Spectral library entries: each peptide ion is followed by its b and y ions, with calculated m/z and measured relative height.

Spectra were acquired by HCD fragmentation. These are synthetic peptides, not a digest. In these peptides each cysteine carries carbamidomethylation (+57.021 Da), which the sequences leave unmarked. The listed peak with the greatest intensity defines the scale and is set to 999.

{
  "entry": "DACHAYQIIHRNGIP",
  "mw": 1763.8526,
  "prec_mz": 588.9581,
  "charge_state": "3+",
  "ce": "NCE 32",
  "peakList": [[116.0706, 999, "y_1"], [187.0713, 64, "b_2"], [229.1547, 21, "y_2"], [347.1020, 42, "b_3"], [347.1932, 32, "y_6++"], [423.6636, 96, "b_7++"], [480.2056, 21, "b_8++"], [484.1609, 106, "b_4"], [555.1980, 128, "b_5"], [556.3202, 53, "y_5"], [605.8382, 21, "y_10++"], [683.3277, 32, "b_11++"], [693.3791, 276, "y_6"], [709.8862, 64, "y_12++"], [718.2614, 96, "b_6"], [740.3491, 42, "b_12++"], [768.8599, 617, "b_13++"], [789.9016, 21, "y_13++"], [806.4631, 149, "y_7"], [825.4019, 276, "b_14++"], [846.3199, 223, "b_7"], [919.5472, 42, "y_8"], [959.4040, 106, "b_8"], [1072.4880, 21, "b_9"]]
}

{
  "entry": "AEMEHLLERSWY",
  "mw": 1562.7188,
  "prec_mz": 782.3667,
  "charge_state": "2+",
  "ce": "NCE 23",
  "peakList": [[182.0812, 30, "y_1"], [201.0870, 150, "b_2"], [332.1275, 90, "b_3"], [368.1605, 70, "y_2"], [455.1925, 40, "y_3"], [461.1701, 120, "b_4"], [552.2853, 410, "y_8++"], [555.2740, 120, "b_9++"], [598.2289, 360, "b_5"], [598.7900, 290, "b_10++"], [611.2936, 280, "y_4"], [616.8066, 180, "y_9++"], [682.3268, 609, "y_10++"], [691.8297, 999, "b_11++"], [711.3130, 490, "b_6"], [740.3362, 380, "y_5"], [746.8481, 110, "y_11++"], [824.3971, 270, "b_7"], [853.4203, 699, "y_6"], [953.4397, 190, "b_8"], [966.5043, 460, "y_7"], [1103.5632, 350, "y_8"], [1109.5408, 120, "b_9"], [1196.5729, 120, "b_10"], [1232.6058, 90, "y_9"], [1363.6464, 70, "y_10"]]
}

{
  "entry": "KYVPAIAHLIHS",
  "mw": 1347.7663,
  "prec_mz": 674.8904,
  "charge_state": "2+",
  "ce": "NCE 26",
  "peakList": [[243.1088, 350, "y_2"], [292.1656, 110, "b_2"], [356.1928, 70, "y_3"], [391.2340, 679, "b_3"], [440.7556, 20, "b_8++"], [469.2769, 30, "y_4"], [479.7771, 160, "y_9++"], [497.2976, 40, "b_9++"], [529.3113, 180, "y_10++"], [553.8397, 30, "b_10++"], [559.3239, 20, "b_5"], [606.3358, 60, "y_5"], [610.8430, 40, "y_11++"], [622.3691, 280, "b_11++"], [672.4079, 60, "b_6"], [677.3729, 100, "y_6"], [743.4450, 30, "b_7"], [790.4570, 30, "y_7"], [861.4941, 50, "y_8"], [880.5040, 30, "b_8"], [958.5469, 999, "y_9"], [993.5880, 60, "b_9"], [1057.6152, 150, "y_10"], [1106.6721, 210, "b_10"], [1220.6786, 80, "y_11"]]
}

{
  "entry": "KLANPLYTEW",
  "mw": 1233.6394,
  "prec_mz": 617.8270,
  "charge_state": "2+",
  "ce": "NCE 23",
  "peakList": [[205.0972, 649, "y_1"], [313.2234, 30, "b_3"], [334.1397, 100, "y_2"], [400.7369, 20, "b_7++"], [427.2664, 100, "b_4"], [435.1874, 140, "y_3"], [451.2607, 40, "b_8++"], [515.7820, 50, "b_9++"], [598.2507, 80, "y_4"], [637.4032, 170, "b_6"], [800.4665, 360, "b_7"], [808.3876, 160, "y_6"], [901.5142, 290, "b_8"], [922.4305, 30, "y_7"], [1030.5568, 999, "b_9"]]
}